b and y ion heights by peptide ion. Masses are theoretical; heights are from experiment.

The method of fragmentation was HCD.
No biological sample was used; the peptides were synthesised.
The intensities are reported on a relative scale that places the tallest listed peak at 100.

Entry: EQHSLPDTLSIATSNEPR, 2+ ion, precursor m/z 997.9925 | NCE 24
175.119 <6.4> "y1"
272.172 <9.7> "y2"
395.167 <6.7> "b3"
482.199 <10.2> "b4"
595.283 <40.6> "b5"
703.337 <6.9> "y6"
774.374 <11.2> "y7"
869.442 <51.7> "y16++"
933.471 <9.4> "y17++"
974.490 <15.4> "y9"
1021.495 <7.6> "b9"
1188.622 <7.1> "y11"
1400.702 <100.0> "y13"
1513.786 <14.1> "y14"
1600.818 <10.0> "y15"

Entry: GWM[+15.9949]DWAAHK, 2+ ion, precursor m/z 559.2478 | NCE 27
147.113 <16.1> "y1"
244.108 <87.3> "b2"
284.172 <25.3> "y2"
355.209 <21.2> "y3"
391.143 <20.7> "b3"
426.246 <25.1> "y4"
437.697 <66.0> "y7++"
486.195 <1.1> "b8++"
506.170 <12.1> "b4"
530.737 <22.8> "y8++"
612.325 <34.4> "y5"
692.250 <4.5> "b5"
727.352 <78.5> "y6"
763.287 <4.6> "b6"
834.324 <5.7> "b7"
874.388 <100.0> "y7"
971.383 <10.7> "b8"

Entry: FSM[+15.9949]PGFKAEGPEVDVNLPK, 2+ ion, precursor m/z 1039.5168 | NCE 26
147.113 <2.7> "y1"
244.166 <100.0> "y2"
357.250 <14.3> "y3"
382.143 <9.9> "b3"
471.293 <13.7> "y4"
536.217 <2.6> "b5"
570.361 <27.9> "y5"
683.286 <11.7> "b6"
685.388 <9.4> "y6"
754.840 <11.0> "b14++"
784.456 <7.4> "y7"
804.374 <4.1> "b15++"
811.381 <10.9> "b7"
848.949 <74.6> "y16++"
861.396 <11.4> "b16++"
882.418 <11.6> "b8"
917.938 <29.7> "b17++"
922.467 <16.4> "y17++"
965.983 <3.2> "y18++"
1010.552 <10.6> "y9"
1011.460 <28.0> "b9"
1067.573 <31.9> "y10"
1196.616 <13.5> "y11"
1267.653 <26.6> "y12"
1294.577 <3.6> "b12"
1395.748 <10.5> "y13"
1508.673 <6.9> "b14"
1607.741 <7.7> "b15"
1834.868 <7.4> "b17"

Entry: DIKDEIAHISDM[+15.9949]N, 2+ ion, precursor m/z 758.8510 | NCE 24
133.061 <1.1> "y1"
229.118 <5.6> "b2"
280.096 <24.2> "y2"
357.213 <5.9> "b3"
395.123 <12.6> "y3"
461.735 <7.4> "b8++"
472.240 <16.6> "b4"
482.155 <34.7> "y4"
518.277 <5.6> "b9++"
561.793 <6.5> "b10++"
595.239 <27.9> "y5"
601.283 <17.7> "b5"
619.307 <22.6> "b11++"
644.796 <100.0> "y11++"
692.824 <57.1> "b12++"
701.338 <88.8> "y12++"
714.367 <28.1> "b6"
732.298 <46.0> "y6"
785.404 <21.9> "b7"
803.335 <45.6> "y7"
916.419 <16.3> "y8"
922.463 <40.5> "b8"
1035.547 <61.3> "b9"
1045.462 <15.1> "y9"
1122.579 <19.1> "b10"
1160.489 <50.6> "y10"
1237.606 <19.8> "b11"
1288.584 <14.7> "y11"

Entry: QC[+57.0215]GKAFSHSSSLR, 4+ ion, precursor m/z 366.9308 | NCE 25
175.119 <44.4> "y1"
288.203 <8.3> "y2"
343.683 <37.2> "y6++"
375.235 <35.2> "y3"
387.199 <70.4> "y7++"
392.876 <51.8> "y11+++"
446.219 <33.0> "y12+++"
460.733 <62.3> "y8++"
462.267 <44.9> "y4"
496.251 <64.7> "y9++"
549.299 <100.0> "y5"
686.358 <15.6> "y6"

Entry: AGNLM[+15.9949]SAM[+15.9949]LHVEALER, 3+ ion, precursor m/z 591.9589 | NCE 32
129.066 <20.5> "b2"
175.119 <24.9> "y1"
243.109 <83.3> "b3"
304.162 <5.8> "y2"
356.193 <11.8> "b4"
417.246 <6.2> "y3"
427.230 <18.1> "y7++"
483.772 <10.5> "y8++"
488.283 <22.6> "y4"
503.228 <5.9> "b5"
557.290 <20.2> "y9++"
592.808 <39.3> "y10++"
617.325 <45.8> "y5"
636.324 <100.0> "y11++"
709.842 <73.3> "y12++"
716.394 <52.1> "y6"
766.384 <19.1> "y13++"
823.405 <3.1> "y14++"
851.916 <3.8> "y15++"
853.453 <44.9> "y7"
966.537 <16.6> "y8"
1113.572 <5.3> "y9"
1184.609 <2.7> "y10"
1271.641 <3.4> "y11"

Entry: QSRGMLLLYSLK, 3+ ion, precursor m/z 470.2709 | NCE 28
147.113 <18.9> "y1"
255.650 <1.9> "y4++"
260.197 <20.5> "y2"
280.634 <8.1> "b5++"
312.192 <8.4> "y5++"
337.176 <10.1> "b6++"
347.229 <27.0> "y3"
368.734 <2.4> "y6++"
429.220 <2.2> "b4"
510.292 <82.9> "y4"
560.261 <30.2> "b5"
623.376 <100.0> "y5"
640.873 <13.6> "y11++"
673.345 <63.2> "b6"
736.460 <40.4> "y6"
786.429 <33.5> "b7"
849.544 <7.4> "y7"
899.513 <3.4> "b8"

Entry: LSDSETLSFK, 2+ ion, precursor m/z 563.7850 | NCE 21
147.113 <4.4> "y1"
201.123 <62.6> "b2"
294.181 <5.8> "y2"
316.150 <11.5> "b3"
381.213 <14.6> "y3"
403.182 <5.9> "b4"
406.213 <0.5> "y7++"
463.727 <4.0> "y8++"
494.297 <6.1> "y4"
507.243 <5.2> "y9++"
532.225 <5.0> "b5"
595.345 <15.8> "y5"
633.273 <3.0> "b6"
724.388 <13.0> "y6"
746.357 <3.0> "b7"
811.420 <24.5> "y7"
833.389 <1.4> "b8"
926.447 <100.0> "y8"
980.457 <0.7> "b9"
1013.479 <63.7> "y9"

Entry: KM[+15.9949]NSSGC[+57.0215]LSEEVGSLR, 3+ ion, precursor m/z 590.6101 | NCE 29
175.119 <16.9> "y1"
266.166 <6.3> "y5++"
288.203 <6.3> "y2"
375.235 <12.8> "y3"
391.152 <7.3> "b7++"
432.257 <100.0> "y4"
447.694 <4.8> "b8++"
477.213 <8.4> "b4"
491.210 <12.5> "b9++"
531.325 <59.6> "y5"
555.731 <3.8> "b10++"
564.245 <7.6> "b5"
575.282 <2.8> "y10++"
620.253 <6.3> "b11++"
621.266 <11.5> "b6"
660.367 <64.2> "y6"
698.298 <2.8> "b13++"
781.297 <46.9> "b7"
789.410 <49.7> "y7"
876.442 <74.0> "y8"
894.381 <26.0> "b8"
981.413 <9.2> "b9"
989.526 <8.9> "y9"
1110.455 <5.9> "b10"
1239.498 <7.2> "b11"

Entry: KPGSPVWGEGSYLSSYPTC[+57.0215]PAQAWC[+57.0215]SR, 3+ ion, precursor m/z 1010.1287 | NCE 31
175.119 <4.5> "y1"
226.155 <2.8> "b2"
262.151 <5.3> "y2"
370.208 <4.8> "b4"
405.219 <0.7> "b8++"
422.182 <12.8> "y3"
488.227 <11.4> "y8++"
498.251 <1.2> "b10++"
541.767 <2.1> "b11++"
566.330 <6.6> "b6"
568.242 <14.5> "y9++"
608.261 <15.9> "y4"
618.766 <1.0> "y10++"
623.299 <6.2> "b12++"
667.292 <40.3> "y11++"
679.298 <20.1> "y5"
679.841 <6.1> "b13++"
723.357 <3.3> "b14++"
748.824 <10.2> "y12++"
752.409 <6.8> "b7"
766.873 <1.6> "b15++"
792.340 <0.7> "y13++"
807.357 <10.2> "y6"
848.404 <1.8> "b16++"
878.394 <6.6> "y7"
938.473 <5.6> "b9"
975.447 <67.3> "y8"
995.495 <2.5> "b10"
1082.526 <7.9> "b11"
1135.477 <15.8> "y9"
1236.525 <10.7> "y10"
1245.590 <13.6> "b12"
1333.578 <100.0> "y11"
1358.674 <7.0> "b13"
1445.706 <3.1> "b14"
1496.641 <6.2> "y12"
1532.738 <4.8> "b15"
1583.673 <4.5> "y13"
1670.705 <4.4> "y14"
1695.801 <11.6> "b16"

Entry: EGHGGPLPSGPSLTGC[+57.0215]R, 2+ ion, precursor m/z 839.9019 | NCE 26
324.130 <22.6> "b3"
381.152 <9.0> "b4"
438.173 <22.6> "b5"
648.310 <41.8> "b7"
746.870 <75.0> "y15++"
775.381 <12.1> "y16++"
790.388 <11.3> "y7"
1031.494 <100.0> "y10"
1241.631 <19.7> "y12"
1298.652 <21.4> "y13"
1355.674 <49.1> "y14"
1504.685 <8.8> "b16"

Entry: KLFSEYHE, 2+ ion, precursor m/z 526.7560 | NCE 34
148.060 <6.9> "y1"
242.186 <14.7> "b2"
285.119 <100.0> "y2"
389.255 <4.5> "b3"
406.167 <0.6> "y6++"
448.183 <34.6> "y3"
453.229 <9.8> "b7++"
476.287 <0.9> "b4"
577.225 <8.4> "y4"
605.329 <4.3> "b5"
664.257 <46.5> "y5"
768.393 <18.8> "b6"
811.326 <86.9> "y6"
905.452 <1.9> "b7"
924.410 <42.6> "y7"

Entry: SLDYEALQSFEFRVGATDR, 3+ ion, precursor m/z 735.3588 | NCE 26
175.119 <5.4> "y1"
201.123 <24.0> "b2"
316.150 <35.2> "b3"
387.714 <1.6> "y7++"
461.249 <4.1> "y8++"
462.231 <0.5> "y4"
479.214 <4.0> "b4"
519.252 <2.3> "y5"
525.770 <4.6> "y9++"
599.304 <7.2> "y10++"
608.256 <5.5> "b5"
618.321 <1.5> "y6"
642.820 <28.0> "y11++"
679.293 <5.6> "b6"
706.849 <39.5> "y12++"
763.392 <43.8> "y13++"
792.377 <2.3> "b7"
798.910 <76.3> "y14++"
863.431 <57.1> "y15++"
920.436 <0.8> "b8"
921.490 <0.8> "y8"
944.963 <45.6> "y16++"
1002.477 <100.0> "y17++"
1007.468 <1.2> "b9"
1059.019 <0.5> "y18++"

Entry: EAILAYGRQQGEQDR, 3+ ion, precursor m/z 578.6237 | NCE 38
175.119 <33.0> "y1"
201.087 <36.7> "b2"
274.127 <0.4> "y4++"
290.146 <2.8> "y2"
314.171 <10.7> "b3"
418.204 <8.3> "y3"
427.255 <0.4> "b4"
508.747 <2.1> "y8++"
537.258 <22.8> "y9++"
547.247 <2.1> "y4"
604.269 <11.9> "y5"
618.789 <56.6> "y10++"
654.308 <100.0> "y11++"
710.850 <74.6> "y12++"
732.327 <6.0> "y6"
767.392 <20.5> "y13++"
802.911 <2.8> "y14++"
860.386 <8.5> "y7"
874.478 <0.5> "b8"